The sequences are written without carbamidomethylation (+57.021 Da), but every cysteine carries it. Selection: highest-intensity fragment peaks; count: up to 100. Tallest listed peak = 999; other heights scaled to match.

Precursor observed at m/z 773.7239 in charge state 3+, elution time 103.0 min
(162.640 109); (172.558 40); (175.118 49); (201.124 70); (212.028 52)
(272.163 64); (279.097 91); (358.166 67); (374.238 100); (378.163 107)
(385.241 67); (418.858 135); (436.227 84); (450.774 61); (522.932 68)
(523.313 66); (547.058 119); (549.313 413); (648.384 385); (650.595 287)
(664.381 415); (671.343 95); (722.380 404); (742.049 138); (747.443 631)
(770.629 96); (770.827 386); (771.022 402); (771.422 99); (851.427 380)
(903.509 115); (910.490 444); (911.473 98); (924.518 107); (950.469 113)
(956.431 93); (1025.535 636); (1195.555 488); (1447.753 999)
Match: GAHGIIVVYDVTDQESFNNIK
Assignment confidence: highly likely, 90%
PTMs: none | Precursor error: -1.9 ppm | Cleavages seen: 9 of 20 | Order taken from the database: G1-I5, Y9-D10, T12-Q14, S16-N18, N19-K21
Peak annotations:
1025.535 → b10
747.443 → b8
1195.555 → y10
549.313 → b6
722.380 → y6
648.384 → b7
851.427 → y7
378.163 → internal VYD
374.238 → y3
279.097 → internal YD
436.227 → b5
201.124 → internal VT

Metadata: The specimen is from Carassius carassius. The study asks how protein phosphorylation in the brain and liver of the anoxia-tolerant crucian carp changes during anoxia and reoxygenation. Fish were kept 5 days in normoxia, 5 days in anoxia, or 5 days in anoxia followed by 1 day of reoxygenation, and phosphopeptides were quantified label-free. This deposit holds only brain runs. Conditions of this sample: material: brain; extract: phosphopeptides (TiO2 enrichment). Digested with trypsin. Data acquired on Q Exactive.